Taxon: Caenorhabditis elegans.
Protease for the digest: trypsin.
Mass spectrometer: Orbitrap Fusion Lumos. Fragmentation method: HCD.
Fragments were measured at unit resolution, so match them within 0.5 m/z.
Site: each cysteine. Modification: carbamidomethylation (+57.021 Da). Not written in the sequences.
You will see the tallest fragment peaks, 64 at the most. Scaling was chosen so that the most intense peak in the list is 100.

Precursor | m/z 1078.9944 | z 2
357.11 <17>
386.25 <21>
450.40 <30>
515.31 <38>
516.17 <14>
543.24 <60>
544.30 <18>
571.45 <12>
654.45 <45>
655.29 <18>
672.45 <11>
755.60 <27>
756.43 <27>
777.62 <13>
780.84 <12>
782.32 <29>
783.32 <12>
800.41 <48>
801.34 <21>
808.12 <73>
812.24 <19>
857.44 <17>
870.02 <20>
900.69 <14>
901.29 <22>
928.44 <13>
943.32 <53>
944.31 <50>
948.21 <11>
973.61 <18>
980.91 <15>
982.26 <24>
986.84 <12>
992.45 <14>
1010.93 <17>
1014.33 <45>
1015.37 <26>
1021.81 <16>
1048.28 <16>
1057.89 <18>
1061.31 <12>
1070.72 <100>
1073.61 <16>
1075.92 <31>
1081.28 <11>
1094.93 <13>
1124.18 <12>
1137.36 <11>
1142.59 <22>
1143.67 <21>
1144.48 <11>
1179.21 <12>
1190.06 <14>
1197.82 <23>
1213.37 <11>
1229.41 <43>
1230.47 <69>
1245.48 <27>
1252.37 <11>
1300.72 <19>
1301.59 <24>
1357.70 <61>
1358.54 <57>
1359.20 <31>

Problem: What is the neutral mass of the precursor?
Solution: 2155.974 Da, found by subtracting 1.00728 from the m/z and multiplying the difference by 2.

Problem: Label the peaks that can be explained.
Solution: 450.40 (y4) | 654.45 (y6) | 755.60 (y7) | 943.32 (y9) | 1014.33 (y10) | 1142.59 (y11) | 1229.41 (y12) | 1300.72 (y13) | 1357.70 (y14) | 808.12 (y16++) | 357.11 (b4) | 543.24 (b5) | 800.41 (b7) | 857.44 (b8) | 928.44 (b9) | 782.32 (b7-H2O) | 515.31 (a5) | 544.30 (b5 M+1) | 655.29 (y6 M+1) | 801.34 (b7 M+1) | 1358.54 (y14 M+1)

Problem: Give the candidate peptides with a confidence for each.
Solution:
  [Gln->pyro-Glu]-QTSGWKEGASQAGMTGFGAFR: 99%

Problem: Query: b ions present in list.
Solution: b4, b5, b7, b8 and b9.

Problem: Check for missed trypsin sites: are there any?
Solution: Yes; the enzyme missed 1, after K6.